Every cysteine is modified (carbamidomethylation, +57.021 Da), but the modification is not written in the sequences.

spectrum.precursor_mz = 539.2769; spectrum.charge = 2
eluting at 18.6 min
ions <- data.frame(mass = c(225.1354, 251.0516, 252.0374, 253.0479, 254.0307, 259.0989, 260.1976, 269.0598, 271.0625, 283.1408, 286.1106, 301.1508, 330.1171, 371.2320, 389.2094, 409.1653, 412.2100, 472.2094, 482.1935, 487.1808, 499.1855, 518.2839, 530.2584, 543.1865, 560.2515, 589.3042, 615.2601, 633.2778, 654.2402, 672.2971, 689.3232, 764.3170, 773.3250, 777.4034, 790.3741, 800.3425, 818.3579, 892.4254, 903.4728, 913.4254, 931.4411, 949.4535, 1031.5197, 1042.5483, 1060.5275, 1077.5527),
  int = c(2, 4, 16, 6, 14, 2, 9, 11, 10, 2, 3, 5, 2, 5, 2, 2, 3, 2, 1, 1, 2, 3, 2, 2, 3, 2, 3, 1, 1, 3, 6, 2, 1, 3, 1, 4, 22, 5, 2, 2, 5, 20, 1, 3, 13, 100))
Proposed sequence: KGDSTAEELK, firm
Modifications: none | Chemical formula: C44H76N12O19 | Theoretical neutral mass: 1076.5350 Da | Share of listed intensity explained: 62% | Bonds covered: 7 of 9 | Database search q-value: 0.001 | Order not shown by the fragments: S4-A6
Ions assigned: 260.1976 y2, 518.2839 y4, 777.4034 y7, 389.2094 y7^2+, 892.4254 y8, 949.4535 y9, 301.1508 b3, 689.3232 b7, 818.3579 b8, 931.4411 b9, 371.2320 y3-H2O, 283.1408 b3-H2O, 472.2094 b5-NH3, 800.3425 b8-H2O, 913.4254 b9-H2O, 1077.5527 parent

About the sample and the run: This sample is of Xenopus laevis origin. Recorded for this sample: material: chromatin immunoprecipitate from sperm nuclei replicated in egg extract; extract: formaldehyde cross-linked chromatin immunoprecipitation, in-gel tryptic digest. Protease used: trypsin. The instrument used was TripleTOF 4600.